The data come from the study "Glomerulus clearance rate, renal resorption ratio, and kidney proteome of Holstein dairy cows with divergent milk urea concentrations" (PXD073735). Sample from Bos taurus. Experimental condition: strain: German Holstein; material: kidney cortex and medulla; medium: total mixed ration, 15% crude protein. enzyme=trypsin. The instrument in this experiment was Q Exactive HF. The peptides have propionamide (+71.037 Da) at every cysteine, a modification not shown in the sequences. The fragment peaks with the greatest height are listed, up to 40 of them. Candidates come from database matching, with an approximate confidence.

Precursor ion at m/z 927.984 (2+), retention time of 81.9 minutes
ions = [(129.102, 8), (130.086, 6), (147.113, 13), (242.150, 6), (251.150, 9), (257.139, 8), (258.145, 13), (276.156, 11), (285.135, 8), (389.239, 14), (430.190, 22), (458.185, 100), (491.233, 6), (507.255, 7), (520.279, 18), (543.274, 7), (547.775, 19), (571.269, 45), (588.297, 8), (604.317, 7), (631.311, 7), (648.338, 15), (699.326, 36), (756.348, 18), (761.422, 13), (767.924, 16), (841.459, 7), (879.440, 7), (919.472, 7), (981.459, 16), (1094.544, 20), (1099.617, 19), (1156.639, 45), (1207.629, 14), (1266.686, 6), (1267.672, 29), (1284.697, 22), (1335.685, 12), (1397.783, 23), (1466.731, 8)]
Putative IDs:
* [Acetyl]-MFHLQGPQLLQMLEK, 0.99
Molecular formula: C84H135N21O22S2; Share of listed intensity explained: 97%; Backbone bonds with an ion: 13 of 14; Residues the ladder does not order: P7-Q8
Matched peaks:
458.185,b3+
1156.639,y10+
571.269,b4+
699.326,b5+
1267.672,y11-NH3+
1397.783,y12+
1284.697,y11+
430.190,a3+
1094.544,b9+
1099.617,y9+
547.775,b9++
756.348,b6+
520.279,y4+
981.459,b8+
767.924,y13++
648.338,y5+
389.239,y3+
1207.629,b10+
258.145,y2-H2O+
147.113,y1+
761.422,y6+
1335.685,b11+
276.156,y2+
251.150,internal-HL
285.135,internal-FH
1466.731,b12+
257.139,internal-FH-CO
129.102,y1-H2O+
919.472,precursor-NH3++
604.317,b10++
841.459,y14++
631.311,y5-NH3+
543.274,a4+
130.086,y1-NH3+
1266.686,y11-H2O+
491.233,b8++
242.150,internal-LQ